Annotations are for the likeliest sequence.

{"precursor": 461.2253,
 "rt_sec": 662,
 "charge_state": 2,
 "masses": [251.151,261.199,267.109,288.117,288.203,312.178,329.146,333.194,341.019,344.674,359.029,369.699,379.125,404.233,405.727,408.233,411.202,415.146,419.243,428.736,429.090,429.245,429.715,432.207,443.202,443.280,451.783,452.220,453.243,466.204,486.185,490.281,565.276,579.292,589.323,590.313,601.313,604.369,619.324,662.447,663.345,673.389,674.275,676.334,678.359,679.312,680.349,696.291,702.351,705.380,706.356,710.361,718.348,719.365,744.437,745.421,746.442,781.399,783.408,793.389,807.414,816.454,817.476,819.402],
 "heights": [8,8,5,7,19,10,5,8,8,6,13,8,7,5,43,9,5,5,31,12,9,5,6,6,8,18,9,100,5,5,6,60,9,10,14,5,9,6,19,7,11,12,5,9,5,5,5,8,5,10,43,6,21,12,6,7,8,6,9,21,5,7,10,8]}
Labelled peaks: 288.203 is y2, 419.243 is y3, 490.281 is y4, 619.324 is y5, 706.356 is y6, 793.389 is y7, 601.313 is y5-H2O, 344.674 is y6-H2O^2+, 415.146 is b4-NH3, 486.185 is b5-NH3, 452.220 is prec-H2O^2+, 288.117 is internal SEA
ID: QSSEAMIR
Certainty: 0.99
Also possible: -
PTMs: none
Formula: C36H64N12O14S
Monoisotopic mass: 920.4386 Da
Mass error: -2.7 ppm
Share of listed intensity explained: 42%
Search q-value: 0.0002
Observed mass: 920.436 Da

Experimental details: Material from Myxococcus xanthus was analysed. The proteins underwent trypsin digestion. Fragmentation: HCD; instrument: Orbitrap Exploris 480.